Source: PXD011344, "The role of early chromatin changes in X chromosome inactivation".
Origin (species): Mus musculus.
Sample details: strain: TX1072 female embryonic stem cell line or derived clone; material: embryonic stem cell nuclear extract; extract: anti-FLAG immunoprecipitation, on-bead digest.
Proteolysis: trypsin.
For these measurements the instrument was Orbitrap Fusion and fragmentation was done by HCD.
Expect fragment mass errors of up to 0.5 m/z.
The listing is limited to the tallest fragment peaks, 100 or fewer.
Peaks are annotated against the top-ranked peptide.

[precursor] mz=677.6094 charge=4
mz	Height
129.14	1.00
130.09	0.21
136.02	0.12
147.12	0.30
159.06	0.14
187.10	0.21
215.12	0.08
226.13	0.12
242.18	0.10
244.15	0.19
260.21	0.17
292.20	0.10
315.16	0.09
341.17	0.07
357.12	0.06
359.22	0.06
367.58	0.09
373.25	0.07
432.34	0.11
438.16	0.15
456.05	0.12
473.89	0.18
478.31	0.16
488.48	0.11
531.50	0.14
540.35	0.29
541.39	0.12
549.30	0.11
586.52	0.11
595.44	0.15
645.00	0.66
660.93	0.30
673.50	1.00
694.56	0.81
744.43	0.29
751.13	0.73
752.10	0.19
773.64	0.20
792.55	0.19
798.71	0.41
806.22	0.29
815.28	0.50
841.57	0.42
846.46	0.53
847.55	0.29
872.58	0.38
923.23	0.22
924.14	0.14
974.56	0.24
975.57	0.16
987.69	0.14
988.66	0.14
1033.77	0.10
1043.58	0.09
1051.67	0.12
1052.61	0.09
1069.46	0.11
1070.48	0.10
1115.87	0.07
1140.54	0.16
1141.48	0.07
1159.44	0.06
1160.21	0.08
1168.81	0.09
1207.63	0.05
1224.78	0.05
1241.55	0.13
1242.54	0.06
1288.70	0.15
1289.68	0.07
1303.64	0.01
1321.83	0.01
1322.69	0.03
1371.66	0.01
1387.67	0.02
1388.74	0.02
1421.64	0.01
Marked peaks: 147.12 (y1 +K); 260.21 (y2 +L); 373.25 (y3 +L); 359.22 (y6^2 +ENT); 846.46 (y7 +E); 974.56 (y8 +K); 1288.70 (y11 +SNL); 645.00 (y11^2); 1387.67 (y12 +V); 694.56 (y12^2); 751.13 (y13^2 +L); 815.28 (y14^2 +Q); 872.58 (y15^2 +D); 923.23 (y16^2 +T); 987.69 (y17^2 +E); 1115.87 (y19^2 +KQ); 798.71 (y20^3 +Y); 841.57 (y21^3 +K); 187.10 (b2 +AD); 315.16 (b3 +K); 478.31 (b4 +Y); 432.34 (b7^2 +KQE); 540.35 (b9^2 +TD); 1207.63 (b10 +Q); 660.93 (b11^2 +L); 1224.78 (b21^2); 129.14 (y1-H2O); 242.18 (y2-H2O); 1303.64 (b11-NH3); 159.06 (a2); 473.89 (b12^3 or b8-H2O^2); 1051.67 (y18^2 or b18-H2O^2); 673.50 (prec-H2O^4); 136.02 (imm Y); 847.55 (y7 iso1); 975.57 (y8 iso1); 1289.68 (y11 iso1); 1388.74 (y12 iso1)
Peptide: ADKYKQETDQLVSNLKEENTLLK
Estimated confidence: 0.99
Runners-up: none close
Formula: C117H195N31O42; Precursor error: +0.3 ppm; Bonds covered: 16 of 22; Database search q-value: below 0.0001; Protein match: Unconventional myosin-Va (Myo5a, Q99104); Residues: 1013-1035; Neutral mass: 2706.408 Da; Order not shown by the fragments: A1-D2, K5-Q6, S13-L15, E18-T20